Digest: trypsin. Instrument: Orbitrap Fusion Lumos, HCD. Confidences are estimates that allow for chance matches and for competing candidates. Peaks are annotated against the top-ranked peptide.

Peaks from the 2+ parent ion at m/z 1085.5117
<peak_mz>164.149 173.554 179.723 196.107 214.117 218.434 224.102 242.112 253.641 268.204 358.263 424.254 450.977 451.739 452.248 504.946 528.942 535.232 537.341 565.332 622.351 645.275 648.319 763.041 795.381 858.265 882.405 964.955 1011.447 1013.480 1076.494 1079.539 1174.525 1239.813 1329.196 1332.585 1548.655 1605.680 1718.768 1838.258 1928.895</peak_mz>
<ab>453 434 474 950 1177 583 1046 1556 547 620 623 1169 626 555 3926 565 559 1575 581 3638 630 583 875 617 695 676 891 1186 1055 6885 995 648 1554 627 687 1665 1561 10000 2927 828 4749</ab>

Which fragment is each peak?
y(5): 535.232
y(6): 648.319
y(7): 795.381
y(8): 882.405
y(9): 1011.447
y(10): 1174.525
y(12): 1332.585
y(14): 1548.655
y(15): 1605.680
y(16): 1718.768
y(18): 1928.895
y(18)^2: 964.955
y(19)^2: 1013.480
b(2): 242.112
b(4): 452.248
b(5): 565.332
b(6): 622.351
b(2)-H2O: 224.102
a(2): 214.117
a(4): 424.254
parent-H2O^2: 1076.494

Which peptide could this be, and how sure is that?
(cam)-SPPLIGSESAYESFLSADDK
Estimated probability: 85%
Runners-up: anything else (confidence 15%)

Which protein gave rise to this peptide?
Microtubule-associated protein 1B (MAP1B, P46821), residues 1400 to 1419.